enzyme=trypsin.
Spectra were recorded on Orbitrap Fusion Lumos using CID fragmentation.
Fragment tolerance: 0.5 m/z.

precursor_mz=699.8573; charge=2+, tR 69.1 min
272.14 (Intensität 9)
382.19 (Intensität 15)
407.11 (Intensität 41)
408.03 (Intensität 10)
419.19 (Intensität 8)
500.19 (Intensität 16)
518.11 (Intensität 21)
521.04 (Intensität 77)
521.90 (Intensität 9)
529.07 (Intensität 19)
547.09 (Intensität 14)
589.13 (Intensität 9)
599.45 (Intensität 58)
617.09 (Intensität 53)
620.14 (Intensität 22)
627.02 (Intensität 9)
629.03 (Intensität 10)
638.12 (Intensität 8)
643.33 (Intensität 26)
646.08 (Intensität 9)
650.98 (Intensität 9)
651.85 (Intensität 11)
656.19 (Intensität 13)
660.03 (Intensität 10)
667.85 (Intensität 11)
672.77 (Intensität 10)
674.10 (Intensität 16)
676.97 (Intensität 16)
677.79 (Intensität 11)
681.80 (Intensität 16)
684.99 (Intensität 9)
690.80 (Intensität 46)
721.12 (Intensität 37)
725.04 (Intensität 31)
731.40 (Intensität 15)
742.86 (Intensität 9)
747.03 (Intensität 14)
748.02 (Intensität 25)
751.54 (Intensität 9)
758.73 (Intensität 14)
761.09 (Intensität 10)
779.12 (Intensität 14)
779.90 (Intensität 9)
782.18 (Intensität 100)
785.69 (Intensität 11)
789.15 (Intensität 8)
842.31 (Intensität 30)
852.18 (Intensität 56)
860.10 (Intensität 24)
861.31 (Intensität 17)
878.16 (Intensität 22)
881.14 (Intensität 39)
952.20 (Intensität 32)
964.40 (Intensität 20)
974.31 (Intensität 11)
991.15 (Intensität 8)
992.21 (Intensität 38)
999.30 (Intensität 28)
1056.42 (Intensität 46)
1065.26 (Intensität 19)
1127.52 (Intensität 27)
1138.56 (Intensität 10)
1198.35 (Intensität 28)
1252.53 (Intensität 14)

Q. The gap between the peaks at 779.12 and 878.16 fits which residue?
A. A gap of 99.04 fits valine (V), residue mass 99.07.

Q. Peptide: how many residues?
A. 13 residues long.

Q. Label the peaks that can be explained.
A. b3 = 272.14; y3 = 407.11; y3 M+1 = 408.03; y8^2+ = 500.19; y4 = 521.04; y4 M+1 = 521.90; b6-H2O = 529.07; b6 = 547.09; y11^2+ = 599.45; y5 = 620.14; y12^2+ = 656.19; b7-H2O = 660.03; prec-H2O^2+ = 690.80; y6 = 721.12; b8-H2O = 761.09; b8 = 779.12; y7 = 852.18; b9-H2O = 860.10; b9 = 878.16; b10-H2O = 974.31; b10 = 992.21; y8 = 999.30; y9 = 1056.42; y10 = 1127.52; y11 = 1198.35; b12 = 1252.53

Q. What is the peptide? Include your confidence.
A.
- SIAAGFMTVNPYK, confident

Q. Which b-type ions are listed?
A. b3, b6, b8, b9, b10 and b12.